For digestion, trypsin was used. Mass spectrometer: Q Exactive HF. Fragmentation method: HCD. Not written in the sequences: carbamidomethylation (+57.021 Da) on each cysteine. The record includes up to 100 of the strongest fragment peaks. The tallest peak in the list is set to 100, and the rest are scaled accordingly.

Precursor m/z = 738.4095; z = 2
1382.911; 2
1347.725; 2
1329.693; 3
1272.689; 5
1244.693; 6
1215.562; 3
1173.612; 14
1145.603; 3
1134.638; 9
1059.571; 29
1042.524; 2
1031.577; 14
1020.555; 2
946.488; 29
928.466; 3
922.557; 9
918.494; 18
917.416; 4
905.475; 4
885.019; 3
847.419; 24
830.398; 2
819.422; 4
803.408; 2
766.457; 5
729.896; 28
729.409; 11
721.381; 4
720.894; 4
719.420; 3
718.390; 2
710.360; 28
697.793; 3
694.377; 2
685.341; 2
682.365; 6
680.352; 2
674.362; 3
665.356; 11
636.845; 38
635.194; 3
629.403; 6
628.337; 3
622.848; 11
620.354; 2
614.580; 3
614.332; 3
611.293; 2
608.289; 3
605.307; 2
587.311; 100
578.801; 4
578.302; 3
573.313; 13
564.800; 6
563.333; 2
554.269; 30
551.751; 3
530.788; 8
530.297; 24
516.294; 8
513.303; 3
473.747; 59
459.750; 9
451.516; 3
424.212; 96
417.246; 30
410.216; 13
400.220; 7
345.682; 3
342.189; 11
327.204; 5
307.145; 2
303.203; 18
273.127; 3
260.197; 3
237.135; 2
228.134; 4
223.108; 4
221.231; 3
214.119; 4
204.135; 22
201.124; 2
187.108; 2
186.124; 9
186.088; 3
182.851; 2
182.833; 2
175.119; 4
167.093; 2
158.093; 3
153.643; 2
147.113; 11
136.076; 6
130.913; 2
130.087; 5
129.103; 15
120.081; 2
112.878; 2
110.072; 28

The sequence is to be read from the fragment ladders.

Given a precursor m/z of 738.4095 and a charge of 2+, the neutral mass equals 1474.804 Da.

Reading from the C-terminal end, the y series starts at water plus a proton (19.018):
y1 147.113: +128.095 = K
y2 204.135: +57.022 = G
y3 303.203: +99.068 = V
y4 417.246: +114.043 = N
y6 629.403: +212.157 = perhaps L/I + V (order unknown)
y7 766.457: +137.054 = H
y? 922.557: +156.100 = perhaps R, or G + V (order unknown)
y? 1134.638: +212.081 = perhaps D + P (order unknown)
Remaining mass between the last y ion and MH+: 341.17 = a gap that this step does not resolve

b series (read from the N-terminus; start 1.007, a proton):
b2 186.088: +185.081 = perhaps A + N, or G + Q (order unknown)
b3 342.189: +156.101 = R
b5 554.269: +212.080 = perhaps D + P (order unknown)
b6 611.293: +57.024 = G
b7 710.360: +99.067 = V
b8 847.419: +137.059 = H
b9 946.488: +99.069 = V
b10 1059.571: +113.083 = L/I
b11 1173.612: +114.041 = N
b12 1272.689: +99.077 = V
b13 1329.693: +57.004 = G
Remainder from the last b ion to MH+ minus water: 128.11 = K

Combined: [gap 185.081]R[gap 212.080]GVHVLNVGK. These steps give only the mass of each gap. Mass does not tell L from I, so L stands for either.

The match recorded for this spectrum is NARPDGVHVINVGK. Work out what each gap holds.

NA weighs 185.080, for the gap of 185.081.
PD weighs 212.080, for the gap of 212.080.
Peptide mass: 1474.800 Da (calculated).

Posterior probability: 99%
Matched peaks: 147.11 [y1], 204.14 [y2], 303.20 [y3], 417.25 [y4], 629.40 [y6], 766.46 [y7], 922.56 [y9], 1134.64 [y11], 186.09 [b2], 342.19 [b3], 554.27 [b5], 611.29 [b6], 710.36 [b7], 847.42 [b8], 424.21 [b8^2], 946.49 [b9], 473.75 [b9^2], 1059.57 [b10], 1173.61 [b11], 587.31 [b11^2], 1272.69 [b12], 636.85 [b12^2], 1329.69 [b13], 665.36 [b13^2], 129.10 [y1-H2O], 130.09 [y1-NH3], 186.12 [y2-H2O], 187.11 [y2-NH3], 400.22 [y4-NH3], 513.30 [y5-NH3], 1020.56 [y10-NH3], 830.40 [b8-NH3], 578.30 [b11-H2O^2], 578.80 [b11-NH3^2], 628.34 [b12-NH3^2], 158.09 [a2], 682.37 [a7], 819.42 [a8], 918.49 [a9], 1031.58 [a10], 1244.69 [a12], 729.41 [precursor-H2O^2], 729.90 [precursor-NH3^2], 214.12 [internal NV], 228.13 [internal IN], 237.14 [internal VH], 327.20 [internal VIN], 605.31 [internal PDGVHV], 110.07 [imm(H)]